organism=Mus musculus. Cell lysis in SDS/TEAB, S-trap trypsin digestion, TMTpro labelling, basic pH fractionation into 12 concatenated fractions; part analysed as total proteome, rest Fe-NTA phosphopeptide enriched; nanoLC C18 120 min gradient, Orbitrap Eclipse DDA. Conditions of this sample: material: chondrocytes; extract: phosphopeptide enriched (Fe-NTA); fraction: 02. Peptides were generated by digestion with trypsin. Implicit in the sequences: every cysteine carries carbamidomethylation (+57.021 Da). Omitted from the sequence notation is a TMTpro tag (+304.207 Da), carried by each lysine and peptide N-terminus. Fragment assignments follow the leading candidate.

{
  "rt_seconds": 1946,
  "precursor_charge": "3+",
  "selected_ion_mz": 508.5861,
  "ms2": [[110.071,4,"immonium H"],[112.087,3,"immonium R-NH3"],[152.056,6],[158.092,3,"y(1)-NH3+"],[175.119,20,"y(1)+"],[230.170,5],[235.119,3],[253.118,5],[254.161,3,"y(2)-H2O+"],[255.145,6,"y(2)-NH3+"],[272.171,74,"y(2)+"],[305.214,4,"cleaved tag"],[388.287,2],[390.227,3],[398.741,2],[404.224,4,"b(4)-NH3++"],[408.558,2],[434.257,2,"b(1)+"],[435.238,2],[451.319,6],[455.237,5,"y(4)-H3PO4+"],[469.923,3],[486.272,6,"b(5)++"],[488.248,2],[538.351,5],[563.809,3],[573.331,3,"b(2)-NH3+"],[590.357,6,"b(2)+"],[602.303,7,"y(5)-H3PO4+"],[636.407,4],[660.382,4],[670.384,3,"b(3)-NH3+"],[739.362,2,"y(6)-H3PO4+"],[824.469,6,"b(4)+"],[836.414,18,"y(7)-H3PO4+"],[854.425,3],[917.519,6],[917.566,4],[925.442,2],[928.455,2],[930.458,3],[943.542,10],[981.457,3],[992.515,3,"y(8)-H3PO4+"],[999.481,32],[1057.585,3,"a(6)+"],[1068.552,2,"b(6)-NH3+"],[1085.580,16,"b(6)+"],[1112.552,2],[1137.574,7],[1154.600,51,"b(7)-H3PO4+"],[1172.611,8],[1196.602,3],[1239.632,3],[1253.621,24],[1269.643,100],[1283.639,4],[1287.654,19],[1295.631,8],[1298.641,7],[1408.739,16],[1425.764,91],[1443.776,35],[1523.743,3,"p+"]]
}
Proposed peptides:
#1 ERPHFNS[Phospho]PR | 0.99
Chemical formula: C57[13C]7H100N19[15N]2O20P | Precursor error: -0.1 ppm | Explained intensity: 37% | Protein's organism: Mus musculus | Precursor neutral mass: 1522.736 Da | Residues the ladder does not order: P3-H4